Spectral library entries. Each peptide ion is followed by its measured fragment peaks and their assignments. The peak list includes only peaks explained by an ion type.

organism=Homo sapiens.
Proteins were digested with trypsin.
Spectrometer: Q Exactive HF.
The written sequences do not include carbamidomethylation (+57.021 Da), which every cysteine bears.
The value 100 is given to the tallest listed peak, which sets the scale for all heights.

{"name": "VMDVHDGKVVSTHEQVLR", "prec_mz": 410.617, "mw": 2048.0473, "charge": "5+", "msms": [[175.119, 64, "y1"], [203.121, 37, "a2"], [288.203, 26, "y2"], [352.163, 36, "internal DVH"], [387.271, 29, "y3"], [391.223, 53, "y6(2+)"], [400.223, 12, "internal DGKV"], [438.213, 10, "internal HDGK"], [441.749, 29, "y7(2+)"], [451.593, 17, "y12(3+)"], [467.189, 12, "internal DVHD"], [476.252, 14, "y8-H2O(2+)"], [485.260, 87, "y8(2+)"], [489.935, 22, "y13(3+)"], [515.332, 48, "y4"], [534.794, 86, "y9(2+)"], [535.622, 100, "y14(3+)"], [568.644, 29, "y15(3+)"], [584.329, 40, "y10(2+)"], [606.988, 90, "y16(3+)"], [627.351, 12, "y5-NH3"], [644.373, 78, "y5"], [676.886, 27, "y12(2+)"], [734.401, 44, "y13(2+)"], [781.435, 31, "y6"], [882.481, 12, "y7"], [969.512, 36, "y8"], [1068.575, 17, "y9"]]}
How sure: 99%

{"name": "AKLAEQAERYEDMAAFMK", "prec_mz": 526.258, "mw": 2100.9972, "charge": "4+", "msms": [[147.113, 60, "y1"], [200.139, 35, "b2"], [260.142, 8, "y2-H2O"], [278.152, 59, "y2"], [290.150, 21, "internal AAF"], [295.211, 13, "b3-H2O"], [313.221, 22, "b3"], [314.170, 7, "internal LAE"], [384.259, 12, "b4"], [425.220, 41, "y3"], [442.264, 6, "internal KLAE"], [496.258, 77, "y4"], [499.271, 9, "b9(2+)"], [513.304, 17, "b5"], [564.242, 7, "internal RYED"], [567.296, 69, "y5"], [641.365, 8, "b6"], [645.329, 9, "b11(2+)"], [693.835, 10, "b12-H2O(2+)"], [694.327, 25, "b12-NH3(2+)"], [695.815, 23, "y11(2+)"], [698.335, 12, "y6"], [702.840, 100, "b12(2+)"], [731.329, 32, "y12(2+)"], [768.363, 9, "b13(2+)"], [768.858, 11, "b13(2+) iso1"], [786.846, 9, "y13-NH3(2+)"], [795.357, 7, "y13(2+)"]]}
How sure: 99%